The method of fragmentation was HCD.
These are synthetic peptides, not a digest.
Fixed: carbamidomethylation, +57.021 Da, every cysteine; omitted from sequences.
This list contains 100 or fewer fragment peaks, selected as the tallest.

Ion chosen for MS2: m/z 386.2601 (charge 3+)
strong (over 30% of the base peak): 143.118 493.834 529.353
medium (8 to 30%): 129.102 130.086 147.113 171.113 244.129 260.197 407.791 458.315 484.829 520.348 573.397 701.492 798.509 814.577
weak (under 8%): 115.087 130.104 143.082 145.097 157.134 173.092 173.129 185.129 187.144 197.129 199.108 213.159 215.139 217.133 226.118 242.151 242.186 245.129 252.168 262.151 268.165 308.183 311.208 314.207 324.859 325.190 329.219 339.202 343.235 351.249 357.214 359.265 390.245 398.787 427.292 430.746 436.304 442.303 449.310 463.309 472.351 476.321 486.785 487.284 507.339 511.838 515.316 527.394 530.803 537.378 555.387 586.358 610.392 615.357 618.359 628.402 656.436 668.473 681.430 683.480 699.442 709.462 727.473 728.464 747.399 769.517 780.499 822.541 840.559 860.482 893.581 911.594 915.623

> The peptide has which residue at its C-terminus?
It is lysine (K).

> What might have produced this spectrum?
VAATLKTLVLK (secure, 99%)

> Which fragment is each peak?
AA-CO internal at 115.087 | y1-H2O at 129.102 | y1-NH3 at 130.086 | y1-H2O M+1 at 130.104 | AA internal at 143.082 | a2 at 143.118 | AT-CO internal at 145.097 | y1 at 147.113 | b2 at 171.113 | AT internal at 173.092 | TL-CO internal at 187.144 | TL-H2O internal at 197.129 | LV internal at 213.159 | TL internal at 215.139 | AAT-H2O internal at 226.118 | b3 at 242.151 | y2-H2O at 242.186 | AAT internal at 244.129 | y2 at 260.197 | TLV internal at 314.207 | b4-H2O at 325.190 | TLK internal at 343.235 | y6++ at 351.249 | AATL internal at 357.214 | y3 at 359.265 | y7-H2O++ at 398.787 | y7++ at 407.791 | TLVL internal at 427.292 | KTLV internal at 442.303 | y8-H2O++ at 449.310 | y8++ at 458.315 | y4 at 472.351 | y9-H2O++ at 484.829 | y9++ at 493.834 | y10-H2O++ at 520.348 | y10++ at 529.353 | y5-H2O at 555.387 | y5 at 573.397 | y6-H2O at 683.480 | y6 at 701.492 | b8-H2O at 780.499 | b8 at 798.509 | y7 at 814.577 | y8 at 915.623